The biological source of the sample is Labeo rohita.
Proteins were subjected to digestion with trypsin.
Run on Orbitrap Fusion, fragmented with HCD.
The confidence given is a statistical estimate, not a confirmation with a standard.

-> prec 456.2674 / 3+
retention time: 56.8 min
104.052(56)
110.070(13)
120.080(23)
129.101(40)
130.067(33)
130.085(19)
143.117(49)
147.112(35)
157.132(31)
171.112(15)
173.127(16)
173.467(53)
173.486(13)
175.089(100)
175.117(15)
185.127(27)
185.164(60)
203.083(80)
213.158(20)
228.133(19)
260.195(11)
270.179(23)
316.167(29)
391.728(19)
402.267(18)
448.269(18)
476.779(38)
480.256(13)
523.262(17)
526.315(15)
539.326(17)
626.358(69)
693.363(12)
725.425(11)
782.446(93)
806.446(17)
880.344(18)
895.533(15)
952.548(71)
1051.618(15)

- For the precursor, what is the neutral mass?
  The expression (m/z − 1.00728) × 3 evaluates to 1365.780 Da.

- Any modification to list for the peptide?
  None to report.

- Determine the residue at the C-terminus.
  Lysine, written K.

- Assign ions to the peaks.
  * 104.052 = imm M
* 110.070 = imm H
* 129.101 = y1-H2O
* 130.085 = y1-NH3
* 143.117 = GL-CO internal
* 147.112 = y1
* 157.132 = AL-CO internal
* 171.112 = GL internal
* 175.089 = a2
* 185.127 = AL internal
* 185.164 = LV-CO internal
* 203.083 = b2
* 213.158 = LV internal
* 228.133 = GLG internal
* 260.195 = y2
* 270.179 = LVG internal
* 316.167 = b3
* 391.728 = y8²⁺
* 402.267 = y4
* 448.269 = y9²⁺
* 476.779 = y10²⁺
* 526.315 = y11²⁺
* 539.326 = y5
* 626.358 = y6
* 725.425 = y7
* 782.446 = y8
* 895.533 = y9
* 952.548 = y10
* 1051.618 = y11

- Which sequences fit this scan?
  MALVGLGVSHAALK - almost certain, 99%